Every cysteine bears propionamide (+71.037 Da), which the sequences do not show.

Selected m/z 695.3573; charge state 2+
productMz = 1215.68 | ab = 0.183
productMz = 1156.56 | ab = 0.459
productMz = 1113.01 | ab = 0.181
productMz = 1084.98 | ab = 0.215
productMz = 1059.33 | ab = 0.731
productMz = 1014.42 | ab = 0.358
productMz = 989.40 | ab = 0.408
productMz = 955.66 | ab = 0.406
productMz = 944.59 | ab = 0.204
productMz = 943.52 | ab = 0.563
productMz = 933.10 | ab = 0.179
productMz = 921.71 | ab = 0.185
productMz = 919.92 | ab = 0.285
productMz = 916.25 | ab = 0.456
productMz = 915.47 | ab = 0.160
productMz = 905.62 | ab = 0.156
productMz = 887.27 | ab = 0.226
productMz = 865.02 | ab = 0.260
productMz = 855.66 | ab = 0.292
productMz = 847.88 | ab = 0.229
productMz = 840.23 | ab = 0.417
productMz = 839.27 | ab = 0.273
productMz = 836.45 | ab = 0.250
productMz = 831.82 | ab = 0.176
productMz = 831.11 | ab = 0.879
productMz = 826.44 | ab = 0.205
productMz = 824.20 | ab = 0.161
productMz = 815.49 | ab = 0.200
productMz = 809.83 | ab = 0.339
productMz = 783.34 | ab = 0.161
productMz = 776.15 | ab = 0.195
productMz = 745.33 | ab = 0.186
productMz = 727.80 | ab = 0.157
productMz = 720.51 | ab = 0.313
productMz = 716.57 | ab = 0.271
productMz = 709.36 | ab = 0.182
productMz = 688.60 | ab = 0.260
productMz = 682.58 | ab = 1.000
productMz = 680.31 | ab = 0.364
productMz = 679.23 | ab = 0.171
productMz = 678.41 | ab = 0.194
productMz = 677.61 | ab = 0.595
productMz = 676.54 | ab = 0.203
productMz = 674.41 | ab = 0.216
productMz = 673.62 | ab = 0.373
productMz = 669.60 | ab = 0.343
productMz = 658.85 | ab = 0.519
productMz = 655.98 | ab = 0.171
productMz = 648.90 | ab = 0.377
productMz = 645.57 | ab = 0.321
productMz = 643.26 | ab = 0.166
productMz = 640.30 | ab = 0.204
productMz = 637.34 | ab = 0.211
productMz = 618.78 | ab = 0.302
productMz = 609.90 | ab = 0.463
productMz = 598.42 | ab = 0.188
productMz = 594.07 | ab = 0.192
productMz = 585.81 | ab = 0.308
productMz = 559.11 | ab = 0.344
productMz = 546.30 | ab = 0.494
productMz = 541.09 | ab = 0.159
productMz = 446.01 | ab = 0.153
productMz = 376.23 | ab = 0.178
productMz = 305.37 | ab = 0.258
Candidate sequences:
1. AMGADLDAVVAAASK (very high)
Modified residues: none
Mass error: +2.2 ppm
Cleavages seen: 10 of 14
Protein: Dihydroxyacetone kinase subunit DhaK (CPZ25_014550, A0A4P9CD33)
Measured neutral mass: 1388.700 Da
Termini: one end was not made by the enzyme
Ions assigned:
mz,ion
305.37,y3
376.23,y4
446.01,b5
541.09,b6-H2O
546.30,y6
559.11,b6
645.57,y7
716.57,y8
745.33,b8
826.44,b9-H2O
943.52,b10
1014.42,b11
1059.33,y11
1156.56,b13

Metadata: Species of origin: Eubacterium maltosivorans. Conditions of this sample: material: cells; time: late exponential phase. The proteins underwent trypsin digestion. How were the spectra acquired? On LTQ Orbitrap, using CID. Low-resolution MS/MS; allow 0.5 m/z on fragment masses.